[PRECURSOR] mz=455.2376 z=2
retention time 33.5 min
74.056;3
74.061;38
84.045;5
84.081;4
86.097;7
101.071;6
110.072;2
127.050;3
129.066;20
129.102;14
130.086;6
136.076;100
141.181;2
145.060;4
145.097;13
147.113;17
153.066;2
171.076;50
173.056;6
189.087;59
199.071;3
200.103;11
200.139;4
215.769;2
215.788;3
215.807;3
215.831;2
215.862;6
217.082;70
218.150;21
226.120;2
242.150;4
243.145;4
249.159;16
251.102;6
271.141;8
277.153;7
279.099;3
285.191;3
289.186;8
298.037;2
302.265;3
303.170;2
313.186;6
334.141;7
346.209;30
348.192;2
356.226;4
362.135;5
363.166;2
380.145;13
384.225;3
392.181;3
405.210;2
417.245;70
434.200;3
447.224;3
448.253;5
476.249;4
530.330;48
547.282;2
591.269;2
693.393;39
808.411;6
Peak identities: y1 at 147.11, y2 at 218.15, y3 at 289.19, y4 at 346.21, y5 at 417.25, y6 at 530.33, y7 at 693.39, b2 at 217.08, b3 at 380.15, y1-H2O at 129.10, y1-NH3 at 130.09, y2-H2O at 200.14, b2-H2O at 199.07, b3-H2O at 362.14, a1 at 74.06, a2 at 189.09, int. AG-CO at 101.07, int. AG at 129.07, int. AGA at 200.10, int. LAG at 242.15, int. YL-CO at 249.16, int. DY-CO at 251.10, int. AGAA at 271.14, int. YL at 277.15, int. DY at 279.10, int. LAGA at 313.19, int. YLA at 348.19, int. DYL at 392.18, int. YLAG at 405.21, immonium K-NH3 at 84.08, immonium L/I at 86.10, immonium Y at 136.08
Proposed sequence: TDYLAGAAK
Match confidence: 0.99
Modifications: none
Molecular formula: C40H64N10O14
Calculated mass: 908.4603 Da
Error: +0.3 ppm
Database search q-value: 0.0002
From protein: Light harvesting complex protein (LHCP28, D7FPU7)
Protein's organism: Ectocarpus siliculosus
Precursor neutral mass: 908.461 Da

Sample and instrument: Sample: Ectocarpus siliculosus. Experimental condition: strain: Ec32; material: histones from isolated nuclei; extract: acid-extracted histones, SDS-PAGE gel band, protease digest. Proteolysis was carried out with trypsin. Mass spectrometer: Q Exactive HF-X. Fragmentation method: HCD.